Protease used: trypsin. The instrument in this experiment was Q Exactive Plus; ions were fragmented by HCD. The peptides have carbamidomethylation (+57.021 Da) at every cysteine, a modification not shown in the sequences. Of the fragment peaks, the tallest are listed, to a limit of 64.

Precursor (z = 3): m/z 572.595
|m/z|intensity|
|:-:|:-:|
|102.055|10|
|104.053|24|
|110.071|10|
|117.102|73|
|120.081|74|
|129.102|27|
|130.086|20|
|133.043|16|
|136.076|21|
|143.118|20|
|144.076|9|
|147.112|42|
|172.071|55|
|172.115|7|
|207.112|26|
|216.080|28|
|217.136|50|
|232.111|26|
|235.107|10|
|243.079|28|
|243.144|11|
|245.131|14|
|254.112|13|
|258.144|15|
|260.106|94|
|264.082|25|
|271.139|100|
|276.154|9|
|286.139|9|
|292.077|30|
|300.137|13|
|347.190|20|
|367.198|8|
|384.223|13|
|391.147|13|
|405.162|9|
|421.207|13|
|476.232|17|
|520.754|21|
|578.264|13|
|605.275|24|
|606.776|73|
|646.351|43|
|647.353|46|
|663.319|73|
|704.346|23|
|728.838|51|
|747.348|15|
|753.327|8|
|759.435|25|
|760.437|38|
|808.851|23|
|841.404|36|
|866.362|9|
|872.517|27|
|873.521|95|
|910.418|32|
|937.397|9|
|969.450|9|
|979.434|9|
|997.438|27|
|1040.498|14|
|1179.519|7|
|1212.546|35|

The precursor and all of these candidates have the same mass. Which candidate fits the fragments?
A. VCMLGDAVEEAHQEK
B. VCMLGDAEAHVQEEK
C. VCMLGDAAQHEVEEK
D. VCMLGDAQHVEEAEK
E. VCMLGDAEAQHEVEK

Candidate D: VCMLGDAQHVEEAEK.

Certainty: 0.99
Peak identities: 102.055 Imm-E, 104.053 Imm-M, 110.071 Imm-H, 129.102 y1-H2O, 130.086 y1-NH3, 133.043 Imm-C(cam), 147.112 y1, 232.111 a2, 258.144 y2-H2O, 260.106 b2, 276.154 y2, 286.139 LGD internal, 347.190 y3, 391.147 b3, 405.162 CML internal, 421.207 y7^2+, 476.232 y4, 520.754 y9^2+, 578.264 y10^2+, 605.275 y5, 606.776 y11^2+, 663.319 y12^2+, 704.346 y6, 728.838 y13^2+, 808.851 y14^2+, 841.404 y7, 969.450 y8, 1040.498 y9, 1212.546 y11
Another precursor seems to contribute: NGVLIGNQSLK, 2+, precursor 571.83. Ions: 172.071 b2, 271.139 b3, 384.223 b4, 646.351 y6, 759.435 y7, 872.517 y8